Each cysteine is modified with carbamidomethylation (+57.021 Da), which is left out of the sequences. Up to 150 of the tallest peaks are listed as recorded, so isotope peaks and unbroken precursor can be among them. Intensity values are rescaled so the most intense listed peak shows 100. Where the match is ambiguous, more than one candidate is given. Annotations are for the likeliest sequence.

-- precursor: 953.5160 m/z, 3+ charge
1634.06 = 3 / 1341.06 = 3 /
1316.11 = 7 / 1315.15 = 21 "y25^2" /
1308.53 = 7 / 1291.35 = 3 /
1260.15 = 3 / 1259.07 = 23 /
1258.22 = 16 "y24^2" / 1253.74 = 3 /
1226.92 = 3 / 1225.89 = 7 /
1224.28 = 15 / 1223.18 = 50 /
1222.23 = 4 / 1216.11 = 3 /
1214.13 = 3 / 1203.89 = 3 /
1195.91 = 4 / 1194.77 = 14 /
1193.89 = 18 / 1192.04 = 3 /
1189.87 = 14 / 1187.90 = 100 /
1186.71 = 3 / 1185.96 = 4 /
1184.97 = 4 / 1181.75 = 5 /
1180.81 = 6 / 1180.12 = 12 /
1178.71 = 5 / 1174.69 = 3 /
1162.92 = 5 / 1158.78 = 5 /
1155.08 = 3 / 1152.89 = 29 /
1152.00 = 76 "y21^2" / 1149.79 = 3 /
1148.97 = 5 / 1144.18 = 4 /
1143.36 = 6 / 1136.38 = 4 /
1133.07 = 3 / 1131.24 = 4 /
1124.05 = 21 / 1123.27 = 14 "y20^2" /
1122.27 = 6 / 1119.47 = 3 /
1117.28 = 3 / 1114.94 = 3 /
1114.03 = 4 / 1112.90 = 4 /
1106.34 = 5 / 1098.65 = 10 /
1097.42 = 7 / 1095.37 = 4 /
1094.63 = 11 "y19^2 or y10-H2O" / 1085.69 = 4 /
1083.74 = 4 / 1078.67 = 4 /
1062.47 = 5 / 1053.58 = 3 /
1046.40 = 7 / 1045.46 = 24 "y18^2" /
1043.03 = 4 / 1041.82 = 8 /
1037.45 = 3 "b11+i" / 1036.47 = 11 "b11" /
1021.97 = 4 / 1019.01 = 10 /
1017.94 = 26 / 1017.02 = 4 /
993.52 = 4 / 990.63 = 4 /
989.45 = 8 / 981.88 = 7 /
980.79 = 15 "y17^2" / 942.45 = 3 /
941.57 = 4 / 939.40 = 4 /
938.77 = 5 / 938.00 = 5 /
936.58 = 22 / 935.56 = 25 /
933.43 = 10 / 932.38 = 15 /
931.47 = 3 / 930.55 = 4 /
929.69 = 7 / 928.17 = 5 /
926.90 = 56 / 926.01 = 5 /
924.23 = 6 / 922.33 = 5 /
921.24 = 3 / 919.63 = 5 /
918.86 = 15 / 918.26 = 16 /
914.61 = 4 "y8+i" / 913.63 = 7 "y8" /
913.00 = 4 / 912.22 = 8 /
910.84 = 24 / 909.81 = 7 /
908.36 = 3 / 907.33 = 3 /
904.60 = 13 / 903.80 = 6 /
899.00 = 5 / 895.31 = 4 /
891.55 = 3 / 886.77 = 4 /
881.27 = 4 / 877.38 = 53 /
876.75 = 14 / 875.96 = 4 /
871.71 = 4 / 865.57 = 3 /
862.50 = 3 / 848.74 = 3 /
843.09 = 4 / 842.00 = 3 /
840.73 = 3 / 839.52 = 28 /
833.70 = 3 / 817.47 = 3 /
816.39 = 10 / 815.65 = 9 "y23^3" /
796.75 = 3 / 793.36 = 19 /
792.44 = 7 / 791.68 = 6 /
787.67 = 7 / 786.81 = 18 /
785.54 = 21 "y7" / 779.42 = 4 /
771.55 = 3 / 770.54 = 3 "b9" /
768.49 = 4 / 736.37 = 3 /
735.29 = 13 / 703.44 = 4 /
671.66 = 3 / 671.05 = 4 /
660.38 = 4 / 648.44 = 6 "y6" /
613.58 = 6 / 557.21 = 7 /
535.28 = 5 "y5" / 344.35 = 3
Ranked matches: {"MVLAAAGGVEHQQLLDLAQKHLSSVSR": 0.99}
Elemental formula: C123H208N38O38S
Monoisotopic mass: 2857.5232 Da
Cleavages seen: 12 of 26
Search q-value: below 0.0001
From protein: Cytochrome b-c1 complex subunit 1, mitochondrial (Uqcrc1, Q9CZ13)
Location: 229-255
Protein's organism: Mus musculus
Neutral mass: 2857.526 Da
Order taken from the database: M1-V2, G8-V9, Q12-Q19, S23-R27

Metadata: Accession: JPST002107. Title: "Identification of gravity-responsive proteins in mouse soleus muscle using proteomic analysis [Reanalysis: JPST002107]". This sample is of Mus musculus origin. Recorded for this sample: strain: C57BL/6J; material: soleus muscle; treatment: hindlimb unloading. Proteolytic enzyme: trypsin. Instrument | LTQ Orbitrap Elite. MS2 resolution: low (0.5 m/z tolerance).